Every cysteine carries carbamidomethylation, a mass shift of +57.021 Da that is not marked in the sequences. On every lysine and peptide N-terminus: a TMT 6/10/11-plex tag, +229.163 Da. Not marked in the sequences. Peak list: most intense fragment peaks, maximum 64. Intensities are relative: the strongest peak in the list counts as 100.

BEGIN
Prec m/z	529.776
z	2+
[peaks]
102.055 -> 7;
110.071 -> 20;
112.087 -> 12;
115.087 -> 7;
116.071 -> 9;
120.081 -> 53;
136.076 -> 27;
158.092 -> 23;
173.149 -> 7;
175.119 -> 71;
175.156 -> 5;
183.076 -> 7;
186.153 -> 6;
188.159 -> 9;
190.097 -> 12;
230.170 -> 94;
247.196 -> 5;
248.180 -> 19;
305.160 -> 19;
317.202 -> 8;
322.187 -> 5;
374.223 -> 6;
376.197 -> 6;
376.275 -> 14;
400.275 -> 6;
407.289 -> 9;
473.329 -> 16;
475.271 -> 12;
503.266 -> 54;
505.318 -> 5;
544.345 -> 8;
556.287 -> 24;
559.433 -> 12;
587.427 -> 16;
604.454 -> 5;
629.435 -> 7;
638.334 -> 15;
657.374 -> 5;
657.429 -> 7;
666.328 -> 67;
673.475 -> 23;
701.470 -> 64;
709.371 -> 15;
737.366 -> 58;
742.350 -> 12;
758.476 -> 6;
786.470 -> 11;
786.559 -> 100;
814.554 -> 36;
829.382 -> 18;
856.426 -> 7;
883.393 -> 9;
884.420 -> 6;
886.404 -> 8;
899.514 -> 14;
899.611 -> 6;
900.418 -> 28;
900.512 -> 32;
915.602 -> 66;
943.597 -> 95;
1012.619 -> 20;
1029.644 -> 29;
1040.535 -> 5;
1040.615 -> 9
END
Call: SGQ[Deamidated]YAFR (prob. 0.99)
Mods: deamidation on Q3 | Molecular formula: C45[13C]4H72N11[15N]O14 | Calculated mass: 1057.5395 Da | Cleavages seen: 6 of 6 | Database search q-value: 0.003 | Source protein: Large ribosomal subunit protein bL20 (rplT, P66107) | Protein positions: 42-48 | Species: Staphylococcus aureus | Observed mass: 1057.537 Da
Peak identities:
m/z 112.087: Imm-R-NH3
m/z 120.081: Imm-F
m/z 136.076: Imm-Y
m/z 158.092: y1-NH3
m/z 175.119: y1
m/z 230.170: whole tag
m/z 305.160: y2-NH3
m/z 317.202: b1
m/z 322.187: y2
m/z 374.223: b2
m/z 376.197: y3-NH3
m/z 475.271: a3
m/z 503.266: b3
m/z 556.287: y4
m/z 638.334: a4
m/z 666.328: b4
m/z 709.371: a5
m/z 737.366: b5
m/z 742.350: y6

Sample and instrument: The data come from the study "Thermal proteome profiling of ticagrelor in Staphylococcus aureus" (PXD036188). The sample analysed here came from Staphylococcus aureus. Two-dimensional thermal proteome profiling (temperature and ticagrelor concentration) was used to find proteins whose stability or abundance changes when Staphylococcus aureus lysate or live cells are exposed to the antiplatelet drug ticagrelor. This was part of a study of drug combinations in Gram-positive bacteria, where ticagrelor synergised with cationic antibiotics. Sample conditions: tmt mix: ticagrelor doses and temperatures (2D thermal proteome profiling). Digested with trypsin. Instrument used: Q Exactive.